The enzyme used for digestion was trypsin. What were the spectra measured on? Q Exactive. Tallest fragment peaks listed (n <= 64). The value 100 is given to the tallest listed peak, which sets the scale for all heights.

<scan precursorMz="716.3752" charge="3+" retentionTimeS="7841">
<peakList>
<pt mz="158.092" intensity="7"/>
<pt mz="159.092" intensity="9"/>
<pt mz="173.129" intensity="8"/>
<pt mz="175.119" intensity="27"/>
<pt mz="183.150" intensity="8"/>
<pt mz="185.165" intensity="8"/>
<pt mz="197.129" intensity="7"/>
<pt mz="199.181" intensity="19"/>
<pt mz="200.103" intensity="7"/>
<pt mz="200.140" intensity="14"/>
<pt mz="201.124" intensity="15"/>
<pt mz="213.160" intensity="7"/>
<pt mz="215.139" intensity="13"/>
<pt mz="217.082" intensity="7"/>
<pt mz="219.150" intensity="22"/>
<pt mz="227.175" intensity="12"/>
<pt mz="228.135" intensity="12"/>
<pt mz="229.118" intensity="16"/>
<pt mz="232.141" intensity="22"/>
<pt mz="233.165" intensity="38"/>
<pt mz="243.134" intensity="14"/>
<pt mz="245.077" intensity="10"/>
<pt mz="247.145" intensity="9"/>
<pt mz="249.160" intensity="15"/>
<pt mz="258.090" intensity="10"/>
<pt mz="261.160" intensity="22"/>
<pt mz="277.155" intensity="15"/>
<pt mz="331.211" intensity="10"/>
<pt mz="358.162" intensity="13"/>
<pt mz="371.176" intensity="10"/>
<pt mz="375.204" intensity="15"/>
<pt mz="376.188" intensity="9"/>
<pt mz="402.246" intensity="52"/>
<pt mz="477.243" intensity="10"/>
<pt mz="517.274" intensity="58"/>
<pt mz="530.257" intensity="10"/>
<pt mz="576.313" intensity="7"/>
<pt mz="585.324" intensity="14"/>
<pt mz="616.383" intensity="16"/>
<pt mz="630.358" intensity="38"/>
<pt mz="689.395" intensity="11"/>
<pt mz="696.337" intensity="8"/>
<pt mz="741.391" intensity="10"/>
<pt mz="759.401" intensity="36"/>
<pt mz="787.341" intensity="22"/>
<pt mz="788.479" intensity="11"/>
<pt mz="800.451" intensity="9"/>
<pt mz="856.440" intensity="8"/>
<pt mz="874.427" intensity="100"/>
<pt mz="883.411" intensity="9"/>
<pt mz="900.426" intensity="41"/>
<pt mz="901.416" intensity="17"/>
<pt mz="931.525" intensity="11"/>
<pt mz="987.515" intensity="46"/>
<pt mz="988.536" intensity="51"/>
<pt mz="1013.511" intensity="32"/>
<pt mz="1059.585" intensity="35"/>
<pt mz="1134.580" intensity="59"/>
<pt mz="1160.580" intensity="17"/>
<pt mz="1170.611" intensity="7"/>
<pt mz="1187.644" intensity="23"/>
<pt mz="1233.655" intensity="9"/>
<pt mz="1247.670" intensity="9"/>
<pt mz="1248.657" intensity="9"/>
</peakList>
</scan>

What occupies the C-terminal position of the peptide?
R (arginine).

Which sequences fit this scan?
* AKENSPC[Carbamidomethyl]IIFIDEIDAVGR - 99%

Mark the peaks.
y1	175.119
y2	232.141
y3	331.211
y4	402.246
y5	517.274
y6	630.358
y7	759.401
y8	874.427
y9	987.515
y10	1134.580
y11	1247.670
b2	200.140
b5	530.257
b7	787.341
b8	900.426
b9	1013.511
b10	1160.580
y1-NH3	158.092
y7-H2O	741.391
internal II-CO	199.181
internal ID-CO	201.124
internal EI-CO	215.139
internal DE-CO	217.082
internal II	227.175
internal AVG	228.135
internal ID	229.118
internal IF-CO	233.165
internal EI	243.134
internal DE	245.077
internal PC[Carbamidomethyl]	258.090
internal IF	261.160
internal IDE	358.162
internal PC[Carbamidomethyl]I	371.176
internal FID	376.188

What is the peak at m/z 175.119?
m/z 175.119 = y1; the last residue (R), charge 1+.

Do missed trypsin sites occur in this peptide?
1 found, after K2.

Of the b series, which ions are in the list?
b2, b5, b7, b8, b9 and b10.

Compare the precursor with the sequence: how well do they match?
Calculation gives m/z 716.3649, hence an error of +14.4 ppm.